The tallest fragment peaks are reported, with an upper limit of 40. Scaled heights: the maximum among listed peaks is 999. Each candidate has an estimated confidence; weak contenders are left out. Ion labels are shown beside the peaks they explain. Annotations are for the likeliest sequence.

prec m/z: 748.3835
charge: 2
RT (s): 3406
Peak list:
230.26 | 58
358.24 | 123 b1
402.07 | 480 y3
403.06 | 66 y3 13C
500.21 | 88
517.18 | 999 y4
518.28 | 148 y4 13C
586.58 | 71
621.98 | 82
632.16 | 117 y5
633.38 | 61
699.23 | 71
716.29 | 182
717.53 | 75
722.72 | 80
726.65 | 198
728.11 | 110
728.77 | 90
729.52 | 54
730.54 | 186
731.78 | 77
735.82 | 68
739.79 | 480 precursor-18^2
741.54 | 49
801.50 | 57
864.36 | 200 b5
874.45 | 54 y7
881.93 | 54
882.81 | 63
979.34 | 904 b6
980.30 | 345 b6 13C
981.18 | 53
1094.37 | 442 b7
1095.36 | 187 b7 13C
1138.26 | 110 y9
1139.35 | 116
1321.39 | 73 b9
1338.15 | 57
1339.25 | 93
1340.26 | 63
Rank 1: (+229.16)-QTYELN(+0.98)DLNR (firm, 99%)
PTMs: a TMT 6/10/11-plex tag on the N-terminus and deamidation on N6; Theoretical neutral mass: 1494.7517 Da; Explained intensity: 69%; Cleavages seen: 6 of 9; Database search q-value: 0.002; Observed mass: 1494.752 Da

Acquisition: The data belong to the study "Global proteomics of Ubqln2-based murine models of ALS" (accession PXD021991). Species in the dataset: Homo sapiens and Mus musculus. Experimental condition: material: hippocampus; tmt channels: Ubqln2 knockout and wild type littermates mixed; method: TMT10-plex SPS-MS3, Orbitrap Fusion; fraction: 6. The peptides result from digestion with trypsin. The spectra were recorded with CID fragmentation. Fragments were measured at unit resolution, so match them within 0.5 m/z.